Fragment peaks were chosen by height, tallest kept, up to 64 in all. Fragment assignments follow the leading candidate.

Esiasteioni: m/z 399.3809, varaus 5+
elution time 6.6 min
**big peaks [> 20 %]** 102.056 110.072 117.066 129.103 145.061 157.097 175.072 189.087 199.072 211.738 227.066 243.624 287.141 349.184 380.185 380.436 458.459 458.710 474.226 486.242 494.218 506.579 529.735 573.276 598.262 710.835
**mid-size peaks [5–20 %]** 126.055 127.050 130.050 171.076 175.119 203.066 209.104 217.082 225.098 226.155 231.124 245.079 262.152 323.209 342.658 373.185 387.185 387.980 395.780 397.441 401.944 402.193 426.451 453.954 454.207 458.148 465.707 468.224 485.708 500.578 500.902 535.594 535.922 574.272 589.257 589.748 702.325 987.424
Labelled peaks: E immonium = 102.056; H immonium = 110.072; a2 = 117.066; b2-H2O = 127.050; b2 = 145.061; internal-SS = 175.072; y1 = 175.119; internal-SE-CO = 189.087; internal-SE-H2O = 199.072; internal-DS = 203.066; internal-HA = 209.104; internal-SE = 217.082; internal-SH = 225.098; internal-PK = 226.155; internal-ED-H2O = 227.066; y4++ = 243.624; internal-ED = 245.079; y2 = 262.152; y5++ = 287.141; internal-PPK = 323.209; y6-H2O++ = 342.658; y3 = 349.184; y18^5 = 387.980; prec-H2O^5 = 395.780; b5-H2O = 458.148; y8++ = 465.707; y4-H2O = 468.224; y13+++ = 474.226; y9-NH3++ = 485.708; y4 = 486.242; y9++ = 494.218; y14+++ = 506.579; y10++ = 529.735; y15+++ = 535.594; y5 = 573.276; b12++ = 589.257; y11-NH3++ = 589.748; y11++ = 598.262; y6 = 702.325; y13++ = 710.835; y9 = 987.424
Peptide call: GSEDSPPKHAGNNESHSSR
Certainty: 99%
Competing matches: none
PTMs: none; Precursor error: -0.0 ppm; Intensity explained: 70%; Bonds covered: 16 of 18; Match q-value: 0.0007; Source protein: Phosphatidylserine synthase 1 (PTDSS1, P48651); Protein positions: 438-456; Taxon: Homo sapiens; Measured neutral mass: 1991.868 Da

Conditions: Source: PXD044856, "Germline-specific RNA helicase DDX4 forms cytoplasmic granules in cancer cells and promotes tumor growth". The sample comes from Homo sapiens. Recorded for this sample: treatment: anti-DDX4 immunoprecipitation; extract: immunoprecipitate. Digestion: trypsin. Setup: LTQ Orbitrap Elite, HCD.